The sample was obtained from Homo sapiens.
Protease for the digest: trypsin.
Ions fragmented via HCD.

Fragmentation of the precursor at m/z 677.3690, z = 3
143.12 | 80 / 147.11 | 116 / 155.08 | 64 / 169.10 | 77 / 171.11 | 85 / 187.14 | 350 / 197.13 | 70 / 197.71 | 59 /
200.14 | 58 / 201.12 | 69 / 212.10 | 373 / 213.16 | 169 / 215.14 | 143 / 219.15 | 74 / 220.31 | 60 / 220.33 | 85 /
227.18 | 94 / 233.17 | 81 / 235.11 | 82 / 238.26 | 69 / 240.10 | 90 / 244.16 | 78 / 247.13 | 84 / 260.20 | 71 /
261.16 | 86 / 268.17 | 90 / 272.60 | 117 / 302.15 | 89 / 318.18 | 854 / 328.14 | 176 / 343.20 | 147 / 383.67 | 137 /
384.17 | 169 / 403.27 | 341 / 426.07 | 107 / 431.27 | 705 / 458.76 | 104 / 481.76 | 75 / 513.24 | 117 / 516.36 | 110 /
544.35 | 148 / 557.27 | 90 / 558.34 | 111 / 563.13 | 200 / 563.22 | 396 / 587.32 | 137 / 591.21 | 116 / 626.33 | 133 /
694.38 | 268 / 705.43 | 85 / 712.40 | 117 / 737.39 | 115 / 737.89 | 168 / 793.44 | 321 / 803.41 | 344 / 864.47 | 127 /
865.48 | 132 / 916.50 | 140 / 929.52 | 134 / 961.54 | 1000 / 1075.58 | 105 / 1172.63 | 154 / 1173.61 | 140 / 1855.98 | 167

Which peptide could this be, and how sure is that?
TLQLTPGFPNPAVAEAYLK [0.99]

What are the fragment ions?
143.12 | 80 n/a / 147.11 | 116 y(1) / 155.08 | 64 n/a / 169.10 | 77 n/a / 171.11 | 85 n/a / 187.14 | 350 a(2) / 197.13 | 70 b(2)-H2O / 197.71 | 59 n/a /
200.14 | 58 n/a / 201.12 | 69 n/a / 212.10 | 373 n/a / 213.16 | 169 n/a / 215.14 | 143 b(2) / 219.15 | 74 n/a / 220.31 | 60 n/a / 220.33 | 85 n/a /
227.18 | 94 n/a / 233.17 | 81 n/a / 235.11 | 82 n/a / 238.26 | 69 n/a / 240.10 | 90 n/a / 244.16 | 78 n/a / 247.13 | 84 n/a / 260.20 | 71 y(2) /
261.16 | 86 n/a / 268.17 | 90 internal PAV / 272.60 | 117 n/a / 302.15 | 89 internal PGF / 318.18 | 854 n/a / 328.14 | 176 n/a / 343.20 | 147 b(3) / 383.67 | 137 n/a /
384.17 | 169 n/a / 403.27 | 341 n/a / 426.07 | 107 n/a / 431.27 | 705 n/a / 458.76 | 104 n/a / 481.76 | 75 n/a / 513.24 | 117 internal PGFPN / 516.36 | 110 n/a /
544.35 | 148 n/a / 557.27 | 90 n/a / 558.34 | 111 n/a / 563.13 | 200 n/a / 563.22 | 396 n/a / 587.32 | 137 n/a / 591.21 | 116 n/a / 626.33 | 133 n/a /
694.38 | 268 y(6) / 705.43 | 85 n/a / 712.40 | 117 n/a / 737.39 | 115 y(14)++ / 737.89 | 168 y(14)++ M+1 / 793.44 | 321 y(7) / 803.41 | 344 n/a / 864.47 | 127 y(8) /
865.48 | 132 y(8) M+1 / 916.50 | 140 n/a / 929.52 | 134 n/a / 961.54 | 1000 y(9) / 1075.58 | 105 y(10) / 1172.63 | 154 y(11) / 1173.61 | 140 n/a / 1855.98 | 167 n/a

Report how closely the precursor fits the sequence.
The computed m/z is 677.3701; the error is therefore -1.6 ppm.

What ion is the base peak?
m/z 961.54 is y(9): the last 9 residues (PAVAEAYLK), charge 1+.

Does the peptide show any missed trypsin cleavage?
No missed sites.